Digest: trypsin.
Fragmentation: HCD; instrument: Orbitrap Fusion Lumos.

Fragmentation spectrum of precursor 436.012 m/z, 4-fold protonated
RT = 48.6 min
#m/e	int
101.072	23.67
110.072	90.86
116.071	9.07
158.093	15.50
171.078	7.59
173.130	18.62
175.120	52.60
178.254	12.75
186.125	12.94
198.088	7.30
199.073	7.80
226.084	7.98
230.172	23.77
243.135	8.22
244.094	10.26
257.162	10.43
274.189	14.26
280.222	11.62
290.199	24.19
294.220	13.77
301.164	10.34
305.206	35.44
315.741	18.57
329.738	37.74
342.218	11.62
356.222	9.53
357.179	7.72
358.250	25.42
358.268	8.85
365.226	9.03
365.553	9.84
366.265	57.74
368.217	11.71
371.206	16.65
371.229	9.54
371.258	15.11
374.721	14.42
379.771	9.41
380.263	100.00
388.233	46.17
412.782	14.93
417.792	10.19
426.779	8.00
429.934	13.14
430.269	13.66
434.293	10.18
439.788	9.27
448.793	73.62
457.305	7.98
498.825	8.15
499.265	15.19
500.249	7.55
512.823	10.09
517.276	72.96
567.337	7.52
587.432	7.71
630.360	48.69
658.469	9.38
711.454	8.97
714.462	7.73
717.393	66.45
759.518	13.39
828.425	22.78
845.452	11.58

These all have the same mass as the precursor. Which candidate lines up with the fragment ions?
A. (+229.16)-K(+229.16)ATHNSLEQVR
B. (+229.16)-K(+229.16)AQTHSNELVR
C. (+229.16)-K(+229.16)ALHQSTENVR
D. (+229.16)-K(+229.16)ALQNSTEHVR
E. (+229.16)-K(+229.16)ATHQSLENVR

E fits best. b and y ions matched in the spectrum: 10 for A, 11 for B, 8 for C, 6 for D and 17 for E.

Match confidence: confident
Peak assignments:
101.07,imm. Q
110.07,imm. H
158.09,y1-NH3
175.12,y1
226.08,int(EN-H2O)
230.17,whole tag
243.14,int(LE)
244.09,int(EN)
257.16,y2-NH3
274.19,y2
294.22,b1^2
329.74,b2^2
342.22,b5^3
357.18,int(LEN)
371.21,y3-NH3
371.23,b6^3
371.26,b3-H2O^2
380.26,b3^2
388.23,y3
439.79,b4-H2O^2
448.79,b4^2
499.27,y4-H2O
500.25,y4-NH3
512.82,b5^2
517.28,y4
587.43,b1
630.36,y5
658.47,b2
717.39,y6
759.52,b3
828.43,y7-NH3
845.45,y7